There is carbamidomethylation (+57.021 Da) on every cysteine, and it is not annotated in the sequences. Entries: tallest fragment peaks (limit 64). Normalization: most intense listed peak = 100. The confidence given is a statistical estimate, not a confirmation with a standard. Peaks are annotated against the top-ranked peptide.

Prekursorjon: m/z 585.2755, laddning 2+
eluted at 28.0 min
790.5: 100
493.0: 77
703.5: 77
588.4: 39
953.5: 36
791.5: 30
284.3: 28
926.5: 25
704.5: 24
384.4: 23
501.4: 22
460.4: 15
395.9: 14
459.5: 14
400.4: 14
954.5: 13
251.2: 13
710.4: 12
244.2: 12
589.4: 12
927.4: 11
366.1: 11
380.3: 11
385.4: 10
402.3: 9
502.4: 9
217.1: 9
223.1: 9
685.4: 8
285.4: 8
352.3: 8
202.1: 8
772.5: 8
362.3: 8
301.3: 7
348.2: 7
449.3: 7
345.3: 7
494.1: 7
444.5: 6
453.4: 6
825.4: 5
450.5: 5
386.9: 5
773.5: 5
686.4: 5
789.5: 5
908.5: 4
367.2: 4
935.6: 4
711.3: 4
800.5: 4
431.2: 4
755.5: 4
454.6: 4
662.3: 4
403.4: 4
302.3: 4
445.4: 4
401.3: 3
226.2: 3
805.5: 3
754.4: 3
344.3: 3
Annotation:
790.5	y7
703.5	y6
588.4	y5
953.5	y8
791.5	y7 isotope
926.5	b8
704.5	y6 isotope
501.4	y4
395.9	y7²⁺
400.4	y3
954.5	y8 isotope
244.2	y2
589.4	y5 isotope
927.4	b8 isotope
380.3	b3
502.4	y4 isotope
217.1	b2
685.4	y6-H2O
352.3	a3 or y6²⁺
772.5	y7-H2O
362.3	b3-H2O
449.3	b4-H2O
908.5	b8-H2O
935.6	y8-H2O
401.3	y3 isotope
226.2	y2-H2O
Peptide: TDYSDSTRPK
P(correct): 99%
Modified residues: none
Precursor mass error: +0.4 ppm
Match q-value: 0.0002
Precursor neutral mass: 1168.536 Da
Order not fixed by the main ion series: T1-D2, P9-K10

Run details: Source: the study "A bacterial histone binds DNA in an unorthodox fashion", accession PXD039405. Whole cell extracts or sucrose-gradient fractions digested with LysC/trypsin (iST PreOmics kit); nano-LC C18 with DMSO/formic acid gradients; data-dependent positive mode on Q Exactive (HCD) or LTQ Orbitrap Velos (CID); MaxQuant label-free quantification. The enzyme used for digestion was trypsin. The spectra were recorded with CID fragmentation. The fragment scans are low resolution (about ±0.5 m/z).